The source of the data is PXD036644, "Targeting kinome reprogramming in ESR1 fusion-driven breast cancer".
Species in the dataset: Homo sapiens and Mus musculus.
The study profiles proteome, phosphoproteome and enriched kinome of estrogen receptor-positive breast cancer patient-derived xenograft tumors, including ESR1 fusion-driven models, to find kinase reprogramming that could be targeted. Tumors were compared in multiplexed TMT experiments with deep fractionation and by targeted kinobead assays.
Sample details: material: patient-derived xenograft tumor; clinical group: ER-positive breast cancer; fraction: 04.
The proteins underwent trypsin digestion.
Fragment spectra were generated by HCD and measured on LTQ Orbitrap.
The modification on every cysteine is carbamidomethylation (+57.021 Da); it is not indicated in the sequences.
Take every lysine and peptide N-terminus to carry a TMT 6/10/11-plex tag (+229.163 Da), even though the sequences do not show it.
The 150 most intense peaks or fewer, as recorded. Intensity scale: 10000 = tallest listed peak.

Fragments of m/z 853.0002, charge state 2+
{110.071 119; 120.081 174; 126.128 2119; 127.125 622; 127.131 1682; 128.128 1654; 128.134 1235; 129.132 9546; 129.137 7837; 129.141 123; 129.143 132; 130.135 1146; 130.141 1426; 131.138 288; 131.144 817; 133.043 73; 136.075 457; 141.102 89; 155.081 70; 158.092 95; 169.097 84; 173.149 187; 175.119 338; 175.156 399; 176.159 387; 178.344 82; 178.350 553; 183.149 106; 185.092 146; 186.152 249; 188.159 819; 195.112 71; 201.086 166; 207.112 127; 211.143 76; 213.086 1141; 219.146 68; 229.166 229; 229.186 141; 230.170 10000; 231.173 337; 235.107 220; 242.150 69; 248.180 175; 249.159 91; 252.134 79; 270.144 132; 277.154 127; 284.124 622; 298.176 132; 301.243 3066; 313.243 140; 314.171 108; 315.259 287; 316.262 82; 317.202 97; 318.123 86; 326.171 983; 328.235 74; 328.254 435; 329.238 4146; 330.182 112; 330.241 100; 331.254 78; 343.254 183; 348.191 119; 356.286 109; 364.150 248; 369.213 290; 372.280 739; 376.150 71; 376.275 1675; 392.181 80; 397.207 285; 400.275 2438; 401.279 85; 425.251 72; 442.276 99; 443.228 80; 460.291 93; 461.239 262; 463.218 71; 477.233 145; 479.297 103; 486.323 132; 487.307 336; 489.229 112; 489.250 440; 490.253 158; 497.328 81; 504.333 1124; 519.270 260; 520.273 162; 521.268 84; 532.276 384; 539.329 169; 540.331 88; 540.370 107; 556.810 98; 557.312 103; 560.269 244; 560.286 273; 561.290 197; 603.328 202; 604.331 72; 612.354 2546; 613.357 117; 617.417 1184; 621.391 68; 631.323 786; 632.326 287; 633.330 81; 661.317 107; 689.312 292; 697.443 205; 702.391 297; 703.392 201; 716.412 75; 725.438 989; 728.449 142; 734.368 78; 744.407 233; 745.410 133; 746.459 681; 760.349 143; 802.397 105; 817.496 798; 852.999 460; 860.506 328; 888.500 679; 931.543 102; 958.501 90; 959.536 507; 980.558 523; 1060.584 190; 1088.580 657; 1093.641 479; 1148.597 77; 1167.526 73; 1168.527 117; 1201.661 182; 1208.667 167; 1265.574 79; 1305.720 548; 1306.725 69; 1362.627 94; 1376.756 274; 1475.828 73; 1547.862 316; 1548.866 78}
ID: VAPDLYAELQK
Estimated confidence: 0.99
Chemical formula: C73[13C]8H131N15[15N]2O22
Error: -0.3 ppm
Backbone bonds with an ion: 10 of 10
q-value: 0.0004
Measured neutral mass: 1703.986 Da
Order taken from the database: none
Identified fragments: reporter ion 126.128, reporter ion 127.125, reporter ion 127.131, reporter ion 128.128, reporter ion 128.134, reporter ion 129.132, reporter ion 129.137, reporter ion 129.141, reporter ion 129.143, reporter ion 130.135, reporter ion 130.141, reporter ion 131.138, reporter ion 131.144, imm(Y) 136.075, internal AP-CO 141.102, internal AP 169.097, internal PD-CO 185.092, internal AE 201.086, internal YA-CO 207.112, internal PD 213.086, whole tag 230.170, whole tag+i 231.173, internal YA 235.107, internal LQ 242.150, internal LY-CO 249.159, internal LY 277.154, internal APD 284.124, a1 301.243, internal AEL 314.171, internal PDL 326.171, b1 329.238, b1+i 330.241, internal LYA 348.191, internal YAE 364.150, a2 372.280, y1 376.275, internal DLY 392.181, internal APDL 397.207, b2 400.275, b2+i 401.279, internal DLYA 463.218, internal LYAE 477.233, y2-H2O 486.323, y2-NH3 487.307, internal PDLY 489.229, b3 497.328, y2 504.333, internal PDLYA 560.269, b4 612.354, b4+i 613.357, y3 617.417, internal PDLYAE 689.312, a5 697.443, b5 725.438, y4-H2O 728.449, y4 746.459, y5 817.496, p(2+) 852.999, a6 860.506, b6 888.500, a7 931.543, b7 959.536, y6 980.558, a8 1060.584, b8 1088.580, y7 1093.641, b9 1201.661, y8 1208.667, y9 1305.720, y9+i 1306.725, y10 1376.756